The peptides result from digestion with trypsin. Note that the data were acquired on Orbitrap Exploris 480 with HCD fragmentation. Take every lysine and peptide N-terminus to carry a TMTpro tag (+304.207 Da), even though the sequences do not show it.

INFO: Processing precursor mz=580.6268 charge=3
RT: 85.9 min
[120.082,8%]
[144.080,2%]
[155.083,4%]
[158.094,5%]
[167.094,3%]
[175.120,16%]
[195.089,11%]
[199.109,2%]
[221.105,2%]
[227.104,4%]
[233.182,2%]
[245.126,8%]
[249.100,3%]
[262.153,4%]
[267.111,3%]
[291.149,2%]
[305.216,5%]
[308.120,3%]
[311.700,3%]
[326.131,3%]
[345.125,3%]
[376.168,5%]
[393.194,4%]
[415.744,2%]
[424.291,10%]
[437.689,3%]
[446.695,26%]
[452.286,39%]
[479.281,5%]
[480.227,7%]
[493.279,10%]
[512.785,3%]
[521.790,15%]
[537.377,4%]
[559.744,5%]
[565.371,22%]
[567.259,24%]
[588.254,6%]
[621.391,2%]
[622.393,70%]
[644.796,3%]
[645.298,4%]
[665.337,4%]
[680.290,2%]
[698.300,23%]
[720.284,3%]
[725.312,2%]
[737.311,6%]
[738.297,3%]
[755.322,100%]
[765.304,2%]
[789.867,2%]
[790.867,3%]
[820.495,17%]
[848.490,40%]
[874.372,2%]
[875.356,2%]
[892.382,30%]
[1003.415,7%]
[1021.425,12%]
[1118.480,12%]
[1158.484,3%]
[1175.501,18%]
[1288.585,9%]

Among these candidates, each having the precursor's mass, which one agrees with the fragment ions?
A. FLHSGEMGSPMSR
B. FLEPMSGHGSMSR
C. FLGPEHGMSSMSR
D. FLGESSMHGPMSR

Result: C, FLGPEHGMSSMSR. The b and y ions that match come to 9 for A, 10 for B, 22 for C and 12 for D.

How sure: 99%
Fragment matches:
ion	m/z
Imm-F	120.082
internal GP	155.083
y1-NH3	158.094
internal HG-CO	167.094
y1	175.120
internal HG	195.089
internal PE-CO	199.109
internal PE	227.104
y2-NH3	245.126
internal EH-H2O	249.100
y2	262.153
internal EH	267.111
intact tag	305.216
internal HGM	326.131
y3-NH3	376.168
y3	393.194
a1	424.291
y8-H2O(2+)	437.689
y8(2+)	446.695
b1	452.286
y4	480.227
b6(2+)	493.279
b7-H2O(2+)	512.785
b7(2+)	521.790
a2	537.377
y10(2+)	559.744
b2	565.371
y5	567.259
y11(2+)	588.254
b3	622.393
y12(2+)	644.796
y12(2+)+i	645.298
b10-H2O(2+)	665.337
y6-H2O	680.290
y6	698.300
y7-H2O	737.311
y7-NH3	738.297
y7	755.322
a5	820.495
b5	848.490
y8-H2O	874.372
y8-NH3	875.356
y8	892.382
y9-H2O	1003.415
y9	1021.425
y10	1118.480
y11-NH3	1158.484
y11	1175.501
y12	1288.585